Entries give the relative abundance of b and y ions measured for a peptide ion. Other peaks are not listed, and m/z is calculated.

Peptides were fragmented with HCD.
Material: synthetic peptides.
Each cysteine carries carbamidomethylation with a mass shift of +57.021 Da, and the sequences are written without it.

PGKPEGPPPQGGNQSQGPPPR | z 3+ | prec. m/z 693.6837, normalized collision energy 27
155.081 : 11 "b2", 175.119 : 11 "y1", 233.642 : 15 "y4^2+", 272.172 : 13 "y2", 283.176 : 46 "b3", 332.177 : 23 "b7^2+", 369.224 : 20 "y3", 380.703 : 48 "b8^2+"
429.229 : 17 "b9^2+", 466.277 : 65 "y4", 493.259 : 28 "b10^2+", 509.272 : 24 "b5", 521.769 : 8 "b11^2+", 523.299 : 100 "y5", 547.771 : 8 "y11^2+", 566.293 : 16 "b6"
607.302 : 19 "b13^2+", 651.357 : 45 "y6", 660.326 : 44 "y13^2+", 663.346 : 39 "b7", 671.331 : 23 "b14^2+", 708.853 : 43 "y14^2+", 714.847 : 13 "b15^2+", 738.389 : 74 "y7"
757.379 : 36 "y15^2+", 760.399 : 17 "b8", 778.876 : 27 "b16^2+", 785.890 : 24 "y16^2+", 866.448 : 30 "y8", 898.937 : 42 "y18^2+", 980.491 : 14 "y9", 985.510 : 20 "b10"
991.496 : 7 "y20^2+", 1037.512 : 15 "y10", 1094.534 : 62 "y11", 1222.592 : 21 "y12", 1319.645 : 30 "y13"

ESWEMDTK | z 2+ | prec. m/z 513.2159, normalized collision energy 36
147.113 : 49 "y1", 217.082 : 9 "b2", 248.160 : 100 "y2", 363.187 : 28 "y3", 403.161 : 3 "b3", 494.228 : 47 "y4", 623.271 : 55 "y5", 809.350 : 19 "y6"

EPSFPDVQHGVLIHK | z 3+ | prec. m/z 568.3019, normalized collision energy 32
147.113 : 6 "y1", 227.103 : 1 "b2", 284.172 : 16 "y2", 397.256 : 3 "y3", 402.248 : 3 "y7^2+", 466.277 : 1 "y8^2+", 510.340 : 4 "y4", 515.811 : 10 "y9^2+"
573.325 : 7 "y10^2+", 609.408 : 1 "y5", 621.851 : 100 "y11^2+", 666.430 : 11 "y6", 695.385 : 5 "y12^2+", 738.902 : 6 "y13^2+", 803.489 : 13 "y7", 931.547 : 5 "y8"
1030.616 : 1 "y9", 1145.643 : 2 "y10", 1242.695 : 2 "y11"

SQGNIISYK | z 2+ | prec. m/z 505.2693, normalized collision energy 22
147.113 : 3 "y1", 216.098 : 44 "b2", 273.119 : 3 "b3", 310.176 : 3 "y2", 387.162 : 2 "b4", 397.208 : 16 "y3", 461.753 : 7 "y8^2+", 500.246 : 4 "b5"
510.292 : 12 "y4", 613.330 : 3 "b6", 623.376 : 5 "y5", 700.362 : 1 "b7", 737.419 : 5 "y6", 794.441 : 100 "y7", 863.426 : 1 "b8", 922.499 : 1 "y8"